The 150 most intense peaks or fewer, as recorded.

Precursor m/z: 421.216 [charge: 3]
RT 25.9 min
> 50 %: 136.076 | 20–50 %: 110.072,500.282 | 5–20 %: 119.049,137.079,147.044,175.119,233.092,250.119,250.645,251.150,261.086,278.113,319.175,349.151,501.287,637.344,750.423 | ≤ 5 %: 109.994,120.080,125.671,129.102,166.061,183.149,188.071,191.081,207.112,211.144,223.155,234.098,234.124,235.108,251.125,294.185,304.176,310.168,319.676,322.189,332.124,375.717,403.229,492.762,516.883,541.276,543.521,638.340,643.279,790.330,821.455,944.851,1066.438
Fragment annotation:
m/z 175.12: y1 +R
m/z 403.23: y3 +LD
m/z 500.28: y4 +P
m/z 250.65: y4(2+)
m/z 637.34: y5 +H
m/z 319.18: y5(2+)
m/z 750.42: y6 +I
m/z 375.72: y6(2+)
m/z 821.46: y7 +A
m/z 492.76: y8(2+) +Y
m/z 278.11: b2 +YN
m/z 310.17: y5-H2O(2+)
m/z 541.28: y9-NH3(2+)
m/z 261.09: b2-NH3
m/z 250.12: a2
m/z 183.15: internal PL-CO
m/z 207.11: internal YA-CO
m/z 211.14: internal PL
m/z 223.16: internal IH-CO
m/z 235.11: internal YA
m/z 251.15: internal IH
m/z 322.19: internal AIH
m/z 349.15: internal NYA
m/z 110.07: imm(H)
m/z 136.08: imm(Y)
m/z 137.08: imm(Y) isotope
m/z 251.13: a2 isotope
m/z 319.68: y5(2+) isotope
m/z 501.29: y4 isotope
Suggested sequence: YNYAIHPLDR (confident)
Mods: none
Calculated mass: 1260.6251 Da
Explained intensity: 83%
Bond coverage: 7 of 9
Source protein: Apolipoprotein B-100 (apoba, A0A1S3SQ44)
Organism: Salmo salar

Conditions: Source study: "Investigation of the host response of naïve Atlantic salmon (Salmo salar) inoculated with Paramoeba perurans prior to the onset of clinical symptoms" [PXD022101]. Derived from Salmo salar. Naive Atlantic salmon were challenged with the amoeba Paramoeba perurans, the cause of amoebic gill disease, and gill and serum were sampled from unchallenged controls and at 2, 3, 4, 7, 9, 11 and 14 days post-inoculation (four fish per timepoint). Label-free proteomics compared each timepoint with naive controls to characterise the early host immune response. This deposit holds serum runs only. Cleaved with trypsin. Setup: Q Exactive, HCD.